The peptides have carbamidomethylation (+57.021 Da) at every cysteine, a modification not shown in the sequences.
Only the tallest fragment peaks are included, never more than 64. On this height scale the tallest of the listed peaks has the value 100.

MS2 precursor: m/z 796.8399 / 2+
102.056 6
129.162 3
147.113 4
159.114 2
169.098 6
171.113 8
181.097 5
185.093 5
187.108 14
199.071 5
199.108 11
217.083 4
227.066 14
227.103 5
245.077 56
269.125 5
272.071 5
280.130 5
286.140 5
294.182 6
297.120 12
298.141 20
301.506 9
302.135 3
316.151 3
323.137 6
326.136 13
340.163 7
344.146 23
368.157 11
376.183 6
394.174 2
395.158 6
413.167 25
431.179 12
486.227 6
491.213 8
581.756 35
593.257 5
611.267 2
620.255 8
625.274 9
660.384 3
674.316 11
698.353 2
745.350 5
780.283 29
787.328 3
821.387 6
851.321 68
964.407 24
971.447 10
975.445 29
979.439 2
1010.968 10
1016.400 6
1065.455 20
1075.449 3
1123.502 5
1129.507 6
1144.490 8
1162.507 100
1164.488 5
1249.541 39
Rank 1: EDVSPTIACEDNDK - very strong
Modifications: only the fixed ones; Intensity explained: 72%; Bond coverage: 11 of 13; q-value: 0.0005; From protein: EH domain binding protein 1 (EHBP1, A0A8V0YYG4); Taxon: Gallus gallus; Stretches of unproven order: E1-D2, N12-D13
Matched peaks:
102.056 6 a1
129.162 3 ?
147.113 4 y1
159.114 2 internal VS-CO
169.098 6 internal VS-H2O
171.113 8 internal PT-CO
181.097 5 internal PT-H2O
185.093 5 internal SP
187.108 14 internal VS
199.071 5 ?
199.108 11 internal PT
217.083 4 a2
227.066 14 b2-H2O
227.103 5 ?
245.077 56 b2
269.125 5 ?
272.071 5 ?
280.130 5 ?
286.140 5 internal SPT
294.182 6 ?
297.120 12 ?
298.141 20 ?
301.506 9 ?
302.135 3 internal DVS
316.151 3 a3
323.137 6 ?
326.136 13 b3-H2O
340.163 7 ?
344.146 23 b3
368.157 11 ?
376.183 6 y3
394.174 2 ?
395.158 6 ?
413.167 25 b4-H2O
431.179 12 b4
486.227 6 ?
491.213 8 y4
581.756 35 y10++
593.257 5 ?
611.267 2 b6-H2O
620.255 8 y5
625.274 9 y11++
660.384 3 ?
674.316 11 ?
698.353 2 ?
745.350 5 ?
780.283 29 y6
787.328 3 ?
821.387 6 ?
851.321 68 y7
964.407 24 y8
971.447 10 ?
975.445 29 ?
979.439 2 ?
1010.968 10 ?
1016.400 6 ?
1065.455 20 y9
1075.449 3 ?
1123.502 5 ?
1129.507 6 ?
1144.490 8 y10-H2O
1162.507 100 y10
1164.488 5 ?
1249.541 39 y11

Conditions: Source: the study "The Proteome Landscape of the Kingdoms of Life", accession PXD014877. Conditions of this sample: organism: Gallus gallus; fraction: high-pH fraction 7. Peptides were generated by digestion with trypsin. Instrument and fragmentation method: Q Exactive, HCD.